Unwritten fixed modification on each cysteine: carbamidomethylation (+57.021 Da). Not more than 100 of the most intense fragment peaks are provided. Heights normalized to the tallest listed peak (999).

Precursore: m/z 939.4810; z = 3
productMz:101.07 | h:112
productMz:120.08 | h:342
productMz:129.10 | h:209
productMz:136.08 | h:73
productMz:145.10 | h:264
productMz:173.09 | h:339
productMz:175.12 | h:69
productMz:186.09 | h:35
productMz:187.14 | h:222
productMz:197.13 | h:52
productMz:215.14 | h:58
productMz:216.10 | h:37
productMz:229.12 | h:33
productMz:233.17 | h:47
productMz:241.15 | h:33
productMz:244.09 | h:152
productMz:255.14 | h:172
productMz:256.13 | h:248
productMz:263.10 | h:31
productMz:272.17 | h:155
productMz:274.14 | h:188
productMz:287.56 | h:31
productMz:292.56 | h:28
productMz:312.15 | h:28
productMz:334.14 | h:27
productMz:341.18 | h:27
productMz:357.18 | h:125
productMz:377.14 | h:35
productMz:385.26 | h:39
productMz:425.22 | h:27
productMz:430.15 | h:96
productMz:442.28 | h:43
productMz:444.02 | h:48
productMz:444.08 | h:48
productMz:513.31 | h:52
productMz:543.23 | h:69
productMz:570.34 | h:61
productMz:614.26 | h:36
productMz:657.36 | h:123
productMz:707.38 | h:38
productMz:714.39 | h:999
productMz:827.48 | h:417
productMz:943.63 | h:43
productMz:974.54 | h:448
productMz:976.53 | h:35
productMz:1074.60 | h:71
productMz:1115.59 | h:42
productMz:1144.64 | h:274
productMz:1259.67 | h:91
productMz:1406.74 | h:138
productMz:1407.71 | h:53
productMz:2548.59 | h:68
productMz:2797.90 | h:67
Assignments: 101.07 immonium Q, 120.08 immonium F, 136.08 immonium Y, 145.10 a2, 173.09 b2, 175.12 y1, 186.09 internal GAG, 187.14 internal TI-CO, 197.13 internal TI-H2O, 215.14 internal TI, 216.10 internal SGA, 229.12 internal ID, 244.09 internal DQ, 255.14 y2-NH3, 256.13 b3-H2O, 263.10 internal FD, 272.17 y2, 274.14 b3, 334.14 internal FDA, 357.18 internal IDQ, 377.14 internal FND, 385.26 y3, 442.28 y4, 513.31 y5, 570.34 y6, 657.36 y7, 714.39 y8, 827.48 y9, 974.54 y10, 1144.64 y12, 1259.67 y13, 1406.74 y14
Plausible peptides: {"TATIDQLFNDYKFDAVFIGSGAGLPR": 0.99}
Theoretical neutral mass: 2815.4181 Da | Error: +1.1 ppm | Explained intensity: 83% | From protein: NADPH-dependent glutamate synthase (sudA, A0A0B7GTF1) | Observed mass: 2815.421 Da

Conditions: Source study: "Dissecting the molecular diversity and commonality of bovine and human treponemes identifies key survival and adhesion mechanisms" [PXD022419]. Sample details: material: cell pellet. Protease: trypsin. The data come from Q Exactive.